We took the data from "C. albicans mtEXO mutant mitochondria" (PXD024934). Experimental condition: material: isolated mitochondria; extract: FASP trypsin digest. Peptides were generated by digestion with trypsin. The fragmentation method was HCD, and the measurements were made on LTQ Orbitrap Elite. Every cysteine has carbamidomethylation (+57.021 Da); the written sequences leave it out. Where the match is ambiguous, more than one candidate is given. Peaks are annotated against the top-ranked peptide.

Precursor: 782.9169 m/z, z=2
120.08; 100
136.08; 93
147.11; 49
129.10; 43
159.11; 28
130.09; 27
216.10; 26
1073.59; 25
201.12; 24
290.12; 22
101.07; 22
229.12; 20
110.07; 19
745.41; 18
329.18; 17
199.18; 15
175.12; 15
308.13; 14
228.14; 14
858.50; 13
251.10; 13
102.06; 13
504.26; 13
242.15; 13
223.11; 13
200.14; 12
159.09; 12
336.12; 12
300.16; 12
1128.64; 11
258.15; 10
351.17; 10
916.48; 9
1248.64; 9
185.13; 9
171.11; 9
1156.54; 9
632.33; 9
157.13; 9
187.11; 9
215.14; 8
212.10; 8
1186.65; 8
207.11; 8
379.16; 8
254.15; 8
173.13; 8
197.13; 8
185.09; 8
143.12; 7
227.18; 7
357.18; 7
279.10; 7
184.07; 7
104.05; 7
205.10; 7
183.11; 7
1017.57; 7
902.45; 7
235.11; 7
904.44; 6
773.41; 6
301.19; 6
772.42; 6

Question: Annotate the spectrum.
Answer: 147.11 y1, 504.26 y4, 632.33 y5, 745.41 y6, 858.50 y7, 1073.59 y9, 251.10 b2, 308.13 b3, 379.16 b4, 129.10 y1-H2O, 130.09 y1-NH3, 258.15 y2-H2O, 290.12 b3-H2O, 916.48 b9-NH3, 223.11 a2, 351.17 a4, 216.10 int(SGA), 242.15 int(GAL), 329.18 int(LSQ), 357.18 int(LQD), 101.07 Q immonium, 102.06 E immonium, 136.08 Y immonium

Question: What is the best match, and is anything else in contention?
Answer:
  YSGALSQILQDLEK [99%]